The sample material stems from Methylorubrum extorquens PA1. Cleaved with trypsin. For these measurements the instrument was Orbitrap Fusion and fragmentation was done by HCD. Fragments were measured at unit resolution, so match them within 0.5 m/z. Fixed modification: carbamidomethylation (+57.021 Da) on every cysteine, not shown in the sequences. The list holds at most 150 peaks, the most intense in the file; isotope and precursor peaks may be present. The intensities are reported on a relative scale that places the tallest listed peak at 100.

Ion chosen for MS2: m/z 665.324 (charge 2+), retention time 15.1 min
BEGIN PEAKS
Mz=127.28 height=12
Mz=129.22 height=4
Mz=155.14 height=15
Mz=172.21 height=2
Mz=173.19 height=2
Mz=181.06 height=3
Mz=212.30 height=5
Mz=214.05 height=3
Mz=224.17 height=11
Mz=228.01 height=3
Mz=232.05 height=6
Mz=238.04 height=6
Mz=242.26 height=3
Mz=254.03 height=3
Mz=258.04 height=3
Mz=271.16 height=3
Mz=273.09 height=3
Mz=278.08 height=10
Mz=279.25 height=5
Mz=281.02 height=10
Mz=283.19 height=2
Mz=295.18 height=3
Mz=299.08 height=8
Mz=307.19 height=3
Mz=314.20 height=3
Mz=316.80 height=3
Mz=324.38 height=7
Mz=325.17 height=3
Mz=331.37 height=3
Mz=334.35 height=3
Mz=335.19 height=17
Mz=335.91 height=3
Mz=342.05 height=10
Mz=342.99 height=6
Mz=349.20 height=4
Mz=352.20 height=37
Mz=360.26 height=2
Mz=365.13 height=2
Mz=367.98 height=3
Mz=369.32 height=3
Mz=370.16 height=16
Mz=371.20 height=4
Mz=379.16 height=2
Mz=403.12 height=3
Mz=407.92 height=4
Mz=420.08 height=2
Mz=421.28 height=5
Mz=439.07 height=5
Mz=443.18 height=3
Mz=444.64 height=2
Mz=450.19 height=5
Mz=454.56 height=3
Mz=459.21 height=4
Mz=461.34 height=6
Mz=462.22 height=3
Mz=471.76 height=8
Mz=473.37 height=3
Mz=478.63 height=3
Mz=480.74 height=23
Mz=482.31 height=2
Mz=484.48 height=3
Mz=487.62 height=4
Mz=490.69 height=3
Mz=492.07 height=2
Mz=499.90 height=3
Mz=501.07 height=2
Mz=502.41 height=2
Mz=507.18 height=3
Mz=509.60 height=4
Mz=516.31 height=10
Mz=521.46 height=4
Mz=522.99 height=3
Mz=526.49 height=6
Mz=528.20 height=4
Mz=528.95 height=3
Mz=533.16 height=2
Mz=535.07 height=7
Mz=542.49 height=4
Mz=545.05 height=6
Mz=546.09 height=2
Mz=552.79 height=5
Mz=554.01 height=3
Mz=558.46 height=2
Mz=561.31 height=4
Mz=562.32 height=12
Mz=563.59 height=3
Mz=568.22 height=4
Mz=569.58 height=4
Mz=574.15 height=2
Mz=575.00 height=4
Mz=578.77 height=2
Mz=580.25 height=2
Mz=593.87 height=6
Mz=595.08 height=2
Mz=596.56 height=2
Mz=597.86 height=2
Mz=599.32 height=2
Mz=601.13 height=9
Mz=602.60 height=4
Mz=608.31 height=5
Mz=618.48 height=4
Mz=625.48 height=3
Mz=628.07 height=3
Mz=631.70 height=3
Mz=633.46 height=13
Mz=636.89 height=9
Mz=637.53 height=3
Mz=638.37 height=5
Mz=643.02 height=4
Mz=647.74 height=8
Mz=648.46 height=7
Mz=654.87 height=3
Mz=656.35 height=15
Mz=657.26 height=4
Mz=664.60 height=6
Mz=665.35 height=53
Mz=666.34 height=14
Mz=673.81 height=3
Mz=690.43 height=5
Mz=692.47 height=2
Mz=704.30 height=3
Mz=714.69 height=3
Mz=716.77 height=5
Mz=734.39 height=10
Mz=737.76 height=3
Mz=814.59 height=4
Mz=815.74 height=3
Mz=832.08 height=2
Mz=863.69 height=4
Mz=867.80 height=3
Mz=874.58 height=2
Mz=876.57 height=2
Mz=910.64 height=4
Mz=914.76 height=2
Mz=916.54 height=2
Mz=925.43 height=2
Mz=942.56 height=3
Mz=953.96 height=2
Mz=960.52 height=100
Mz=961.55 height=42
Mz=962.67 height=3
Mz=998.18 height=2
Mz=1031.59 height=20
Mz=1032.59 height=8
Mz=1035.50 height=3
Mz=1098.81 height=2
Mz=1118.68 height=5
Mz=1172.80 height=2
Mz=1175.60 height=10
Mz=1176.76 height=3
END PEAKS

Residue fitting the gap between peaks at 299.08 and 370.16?
Peak-to-peak difference 71.08; matches alanine (A), residue mass 71.04.

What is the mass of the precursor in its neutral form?
1328.633 Da; that is (m/z − 1.00728) times 2.

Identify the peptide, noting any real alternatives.
GPGSAPETATTQGR - firm

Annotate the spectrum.
mz,ion
960.52,y9+
961.55,y9+ 13C
352.20,b5-H2O+
480.74,y9++
1031.59,y10+
370.16,b5+
656.35,p-H2O++
155.14,b2+
633.46,y6+
562.32,y5+
1175.60,y12+
516.31,y10++
734.39,y7+
281.02,b4-H2O+
636.89,y13++
299.08,b4+
1032.59,y10+ 13C
461.34,y4+
371.20,b5+ 13C
1176.76,y12+ 13C
271.16,a4+
360.26,y3+

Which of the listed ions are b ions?
b2, b4 and b5.